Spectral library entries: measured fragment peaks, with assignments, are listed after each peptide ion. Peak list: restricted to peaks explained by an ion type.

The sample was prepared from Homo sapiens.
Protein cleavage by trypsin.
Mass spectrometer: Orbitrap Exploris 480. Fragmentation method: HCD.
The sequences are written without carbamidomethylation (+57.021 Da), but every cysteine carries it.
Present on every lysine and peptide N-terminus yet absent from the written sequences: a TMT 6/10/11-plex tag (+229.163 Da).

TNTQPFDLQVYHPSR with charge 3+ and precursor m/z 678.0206
mz 110.071 intens 541 imm. H
mz 120.081 intens 82 imm. F
mz 136.076 intens 128 imm. Y
mz 175.119 intens 214 y1
mz 230.170 intens 411 whole tag
mz 245.127 intens 81 y2-NH3
mz 301.129 intens 74 internal-YH
mz 331.217 intens 94 b1
mz 342.177 intens 107 y3-NH3
mz 359.203 intens 446 y3
mz 360.155 intens 467 internal-PFD
mz 445.260 intens 262 b2
mz 496.262 intens 243 y4
mz 518.312 intens 112 a3
mz 528.301 intens 102 b3-H2O
mz 546.308 intens 354 b3
mz 646.372 intens 239 a4
mz 656.358 intens 96 b4-H2O
mz 659.324 intens 406 y5
mz 674.366 intens 999 b4
mz 758.393 intens 290 y6
mz 869.428 intens 105 y7-NH3
mz 886.452 intens 254 y7
mz 999.538 intens 167 y8
mz 1033.516 intens 319 b7
mz 1114.565 intens 175 y9
mz 1358.680 intens 102 y11
P(correct): 0.99

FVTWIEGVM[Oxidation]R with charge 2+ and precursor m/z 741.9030
mz 120.081 intens 86 imm. F
mz 158.093 intens 53 y1-NH3
mz 159.092 intens 38 imm. W
mz 175.119 intens 185 y1
mz 230.170 intens 445 whole tag
mz 349.244 intens 138 a1
mz 377.238 intens 248 b1
mz 414.246 intens 202 y4-CH4SO
mz 448.312 intens 79 a2
mz 476.306 intens 175 b2
mz 577.354 intens 194 b3
mz 709.902 intens 999 parent-CH4SO++
mz 735.442 intens 74 a4
mz 745.429 intens 43 b4-H2O
mz 763.432 intens 203 b4
mz 842.454 intens 79 y7-CH4SO
mz 848.520 intens 40 a5
mz 876.516 intens 128 b5
mz 943.496 intens 149 y8-CH4SO
mz 1005.560 intens 123 b6
mz 1042.570 intens 133 y9-CH4SO
mz 1062.582 intens 142 b7
mz 1133.656 intens 93 a8
mz 1161.641 intens 47 b8
P(correct): 0.99